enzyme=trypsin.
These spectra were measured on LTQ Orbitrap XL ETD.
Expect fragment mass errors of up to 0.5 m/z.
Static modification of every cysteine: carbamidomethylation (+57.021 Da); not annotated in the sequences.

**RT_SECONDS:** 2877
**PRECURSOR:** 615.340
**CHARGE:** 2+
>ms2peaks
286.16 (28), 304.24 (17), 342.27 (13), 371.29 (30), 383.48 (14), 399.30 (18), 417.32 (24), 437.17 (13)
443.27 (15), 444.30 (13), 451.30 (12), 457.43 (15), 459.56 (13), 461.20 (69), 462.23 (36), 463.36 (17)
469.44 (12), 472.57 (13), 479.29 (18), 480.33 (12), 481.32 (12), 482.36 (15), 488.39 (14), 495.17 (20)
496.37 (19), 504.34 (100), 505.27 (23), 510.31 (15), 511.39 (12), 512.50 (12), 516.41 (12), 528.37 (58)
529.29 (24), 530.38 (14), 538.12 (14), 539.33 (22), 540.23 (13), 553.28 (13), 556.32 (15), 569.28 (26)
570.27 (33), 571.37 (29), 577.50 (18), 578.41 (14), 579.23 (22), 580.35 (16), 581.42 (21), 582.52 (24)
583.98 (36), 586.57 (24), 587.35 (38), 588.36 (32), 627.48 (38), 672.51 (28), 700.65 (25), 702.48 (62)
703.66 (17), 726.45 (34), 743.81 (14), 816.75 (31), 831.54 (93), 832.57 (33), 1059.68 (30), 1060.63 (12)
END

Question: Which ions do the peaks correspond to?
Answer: 304.24 y2 +ER | 417.32 y3 +L | 504.34 y4 +S | 702.48 y6 +VV | 831.54 y7 +E | 1059.68 y9 +DI | 286.16 b3 +VAD | 399.30 b4 +I | 528.37 b5 +E | 627.48 b6 +V | 726.45 b7 +V | 510.31 b5-H2O | 371.29 a4 | 505.27 y4+i | 529.29 b5+i | 703.66 y6+i | 832.57 y7+i | 1060.63 y9+i

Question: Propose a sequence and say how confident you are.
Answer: VADIEVVSLER - 99%